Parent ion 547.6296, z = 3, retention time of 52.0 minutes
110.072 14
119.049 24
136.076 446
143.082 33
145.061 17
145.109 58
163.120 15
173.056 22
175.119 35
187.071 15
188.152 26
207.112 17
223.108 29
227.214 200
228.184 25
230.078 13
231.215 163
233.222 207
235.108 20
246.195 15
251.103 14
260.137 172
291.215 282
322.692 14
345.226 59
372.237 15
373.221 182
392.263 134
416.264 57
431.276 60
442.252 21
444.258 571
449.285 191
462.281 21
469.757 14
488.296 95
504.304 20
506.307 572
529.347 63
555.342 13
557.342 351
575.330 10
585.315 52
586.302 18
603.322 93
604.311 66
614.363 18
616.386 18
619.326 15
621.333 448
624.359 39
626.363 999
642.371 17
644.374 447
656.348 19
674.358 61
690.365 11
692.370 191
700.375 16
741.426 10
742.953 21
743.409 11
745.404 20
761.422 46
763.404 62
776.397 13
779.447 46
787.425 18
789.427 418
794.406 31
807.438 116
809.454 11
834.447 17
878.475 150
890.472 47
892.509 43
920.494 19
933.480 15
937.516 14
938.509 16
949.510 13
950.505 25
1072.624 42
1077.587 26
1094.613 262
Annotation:
291.215: y1 +K[iTRAQ4plex]
392.263: y2 +T
449.285: y3 +G
506.307: y4 +G
621.333: y5 +N[Deamidated]
692.370: y6 +A
763.404: y7 +A
834.447: y8 +A
260.137: b1 +[iTRAQ4plex]-D
373.221: b2 +I
444.258: b3 +A
557.342: b4 +L
644.374: b5 +S
807.438: b6 +Y
878.475: b7 +A
949.510: b8 +A
431.276: y3-H2O
488.296: y4-H2O
603.322: y5-H2O
604.311: y5-NH3
674.358: y6-H2O
745.404: y7-H2O
626.363: b5-H2O
789.427: b6-H2O
345.226: a2
416.264: a3
529.347: a4
779.447: a6
143.082: int AA
145.061: int N[Deamidated]G-CO
173.056: int N[Deamidated]G
187.071: int AN[Deamidated]
207.112: int YA-CO
223.108: int SY-CO
230.078: int N[Deamidated]GG
235.108: int YA
251.103: int SY
136.076: imm. Y
145.109: cleaved tag
Peptide: [iTRAQ4plex]-DIALSYAAAN[Deamidated]GGTK[iTRAQ4plex]
Certainty: 99%
PTMs: an iTRAQ 4-plex tag on the N-terminus, deamidation on N10 and an iTRAQ 4-plex tag on K14; Formula: C66[13C]6H117N17[15N]2O24; Theoretical neutral mass: 1639.8661 Da; Mass error: +0.5 ppm; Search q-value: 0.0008; Protein: Ketol-acid reductoisomerase (NADP(+)) (ilvC, Q5F7E5); Protein positions: 161-174; Measured neutral mass: 1639.867 Da; Order taken from the database: none

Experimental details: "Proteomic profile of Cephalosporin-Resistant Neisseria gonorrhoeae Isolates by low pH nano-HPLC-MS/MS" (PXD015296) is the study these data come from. Organism of origin: Neisseria gonorrhoeae. The study compares the whole-cell proteomes of three extended-spectrum cephalosporin-resistant Neisseria gonorrhoeae clinical isolates with the susceptible reference strain ATCC 49226 to explore resistance mechanisms. All four strains were labelled with iTRAQ 4plex, mixed, and fractionated by high-pH reversed-phase chromatography before low-pH nano-LC-MS/MS. Sample details: material: cells; medium: GC agar; time: 20 h growth; extract: whole-cell lysate, tryptic peptides; itraq channels: reference strain ATCC 49226 (114) and three cephalosporin-resistant clinical isolates (115, 116, 117). The enzyme used for digestion was trypsin. The data come from Q Exactive.